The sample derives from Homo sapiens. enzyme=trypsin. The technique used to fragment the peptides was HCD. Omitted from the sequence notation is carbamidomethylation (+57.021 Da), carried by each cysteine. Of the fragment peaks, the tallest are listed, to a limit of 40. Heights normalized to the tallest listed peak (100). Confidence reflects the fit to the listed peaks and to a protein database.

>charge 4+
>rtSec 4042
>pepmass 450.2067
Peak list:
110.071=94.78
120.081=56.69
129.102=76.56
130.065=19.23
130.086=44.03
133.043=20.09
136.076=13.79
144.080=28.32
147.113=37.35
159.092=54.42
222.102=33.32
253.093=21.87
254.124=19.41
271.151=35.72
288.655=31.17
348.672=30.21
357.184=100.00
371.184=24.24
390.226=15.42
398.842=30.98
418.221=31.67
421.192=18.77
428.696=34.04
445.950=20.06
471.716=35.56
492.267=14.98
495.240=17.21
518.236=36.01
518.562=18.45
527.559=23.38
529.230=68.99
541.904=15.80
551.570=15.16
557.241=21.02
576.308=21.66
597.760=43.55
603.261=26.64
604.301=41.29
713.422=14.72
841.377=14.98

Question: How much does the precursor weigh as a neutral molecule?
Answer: 1796.798 Da [(m/z − 1.00728) × 4].

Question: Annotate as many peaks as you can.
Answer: y1 +K 147.113; y6 841.377; y6(2+) 421.192; y7(2+) +T 471.716; y8(2+) +D 529.230; y9(2+) +H 597.760; y9(3+) 398.842; b2 +NR 271.151; b3 +F 418.221; b4 +W 604.301; b5(2+) +H 371.184; b6(2+) +D 428.696; b11(3+) 527.559; y1-H2O 129.102; y1-NH3 130.086; b2-NH3 254.124; a3 390.226; a4 576.308; prec-NH3(4+) 445.950; internal HD 253.093; imm(H) 110.071; imm(F) 120.081; imm(C(cam)) 133.043; imm(W) 159.092

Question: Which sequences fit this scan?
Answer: {"NRFWHDTCFRCAK": "99%"}

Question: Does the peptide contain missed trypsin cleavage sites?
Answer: 2, namely after R2 and R10.